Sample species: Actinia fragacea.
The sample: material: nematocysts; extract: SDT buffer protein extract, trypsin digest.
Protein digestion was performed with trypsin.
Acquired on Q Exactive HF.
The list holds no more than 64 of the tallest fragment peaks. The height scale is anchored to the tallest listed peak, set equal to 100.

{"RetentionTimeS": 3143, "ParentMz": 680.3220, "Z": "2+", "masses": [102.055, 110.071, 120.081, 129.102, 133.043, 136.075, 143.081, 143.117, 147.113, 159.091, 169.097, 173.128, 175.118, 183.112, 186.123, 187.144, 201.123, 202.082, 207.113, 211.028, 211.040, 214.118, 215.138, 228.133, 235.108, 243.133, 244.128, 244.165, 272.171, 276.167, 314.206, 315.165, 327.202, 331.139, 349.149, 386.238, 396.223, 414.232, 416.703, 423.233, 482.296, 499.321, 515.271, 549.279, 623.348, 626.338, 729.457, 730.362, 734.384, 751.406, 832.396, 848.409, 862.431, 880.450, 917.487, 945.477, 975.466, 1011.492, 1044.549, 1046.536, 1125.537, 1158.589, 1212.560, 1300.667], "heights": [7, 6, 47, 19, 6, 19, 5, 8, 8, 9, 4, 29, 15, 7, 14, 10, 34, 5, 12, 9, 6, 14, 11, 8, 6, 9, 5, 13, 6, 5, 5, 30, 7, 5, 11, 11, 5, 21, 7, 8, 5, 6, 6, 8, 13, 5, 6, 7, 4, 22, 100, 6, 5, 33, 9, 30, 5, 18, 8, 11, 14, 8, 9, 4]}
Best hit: FSNMEQSLFTR, probability 0.99
Formula: C59H90N16O19S
Precursor mass error: +0.4 ppm
Matched intensity: 29%
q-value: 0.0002
Precursor neutral mass: 1358.629 Da
Annotated peaks: y1 +R 175.118, y2 +T 276.167, y3 +F 423.233, y5 +SL 623.348, y6 +Q 751.406, y7 +E 880.450, y8 +M 1011.492, y9 +N 1125.537, y10 +S 1212.560, b2 +FS 235.108, b3 +N 349.149, y6-NH3 734.384, y7-H2O 862.431, b3-H2O 331.139, a2 207.113, immonium E 102.055, immonium F 120.081
Likely interfering peptide: SLNVLPADC(cam)LTR, 2+, precursor 679.86. Ions: b2 201.123, b3 315.165, b4 414.232, y4 549.279, y7 832.396, y8 945.477, y9 1044.549, y10 1158.589